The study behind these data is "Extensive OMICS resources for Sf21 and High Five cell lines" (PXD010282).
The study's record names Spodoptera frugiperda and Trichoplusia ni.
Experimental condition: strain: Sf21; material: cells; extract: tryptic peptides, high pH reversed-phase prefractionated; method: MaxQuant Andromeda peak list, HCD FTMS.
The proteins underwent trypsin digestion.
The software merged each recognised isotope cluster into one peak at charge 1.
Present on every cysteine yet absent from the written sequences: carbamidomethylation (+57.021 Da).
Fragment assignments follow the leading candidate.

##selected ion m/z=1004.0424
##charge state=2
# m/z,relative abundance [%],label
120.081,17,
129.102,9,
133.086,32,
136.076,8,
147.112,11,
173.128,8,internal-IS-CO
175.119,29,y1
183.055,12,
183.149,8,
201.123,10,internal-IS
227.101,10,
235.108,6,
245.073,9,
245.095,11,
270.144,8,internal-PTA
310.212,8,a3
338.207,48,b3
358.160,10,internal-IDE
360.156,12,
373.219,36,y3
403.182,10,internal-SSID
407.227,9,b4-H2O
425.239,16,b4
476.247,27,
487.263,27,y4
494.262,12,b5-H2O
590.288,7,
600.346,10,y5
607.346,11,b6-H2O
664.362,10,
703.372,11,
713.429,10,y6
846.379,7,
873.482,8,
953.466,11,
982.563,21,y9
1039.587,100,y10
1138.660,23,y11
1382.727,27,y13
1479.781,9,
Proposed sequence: (pyro)-QIISSIDEVGPTALLNPTR
Match confidence: 99%
Chemical formula: C88H147N23O30 | Monoisotopic mass: 2006.0684 Da | Share of listed intensity explained: 65% | Precursor neutral mass: 2006.070 Da | Residues the ladder does not order: Q1-I3, S5-I6, D7-E8, P11-A13, P17-T18